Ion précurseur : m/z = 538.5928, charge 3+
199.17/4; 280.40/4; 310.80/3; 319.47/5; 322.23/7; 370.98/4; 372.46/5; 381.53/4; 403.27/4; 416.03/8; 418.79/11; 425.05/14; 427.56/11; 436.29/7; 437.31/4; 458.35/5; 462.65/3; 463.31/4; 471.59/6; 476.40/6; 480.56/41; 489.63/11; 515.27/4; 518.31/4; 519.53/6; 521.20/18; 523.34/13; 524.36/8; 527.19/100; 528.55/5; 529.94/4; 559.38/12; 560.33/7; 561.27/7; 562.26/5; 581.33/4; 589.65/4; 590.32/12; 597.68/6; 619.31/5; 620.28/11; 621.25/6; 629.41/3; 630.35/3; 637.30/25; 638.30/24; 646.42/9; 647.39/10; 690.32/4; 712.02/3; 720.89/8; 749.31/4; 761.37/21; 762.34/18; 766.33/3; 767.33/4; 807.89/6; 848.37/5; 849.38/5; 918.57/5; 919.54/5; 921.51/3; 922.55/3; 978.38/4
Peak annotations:
322.23	y2
425.05	b6++
427.56	y7++
436.29	y3
458.35	b2
480.56	b7-H2O++
489.63	b7++
523.34	y4
559.38	b3
619.31	y5-H2O
620.28	y5-NH3
637.30	y5
646.42	b4
761.37	b5
766.33	y6
Proposed sequence: [TMT6plex]-DITSDSENSNFR (firm, 99%)
Modified residues: a TMT 6/10/11-plex tag on the N-terminus
Share of listed intensity explained: 33%
Backbone bonds with an ion: 9 of 11
Source protein: Tumor necrosis factor receptor superfamily member 6 (FAS, P25445)
Protein positions: 317-328
Protein's organism: Homo sapiens
Precursor neutral mass: 1612.757 Da

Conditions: The sample was obtained from Homo sapiens. Conditions of this sample: run type: fraction series; strain: Jurkat; material: cells; health: T-cell acute lymphoblastic leukemia cell line; time: 4 hours; tmt channels: vehicle (DMSO) x3, ALV1 1 µM, ALV2 1 µM; fraction: 2. Enzyme: trypsin. MS2 spectra: CID, acquired on Orbitrap Fusion Lumos. Fragment tolerance: 0.5 m/z.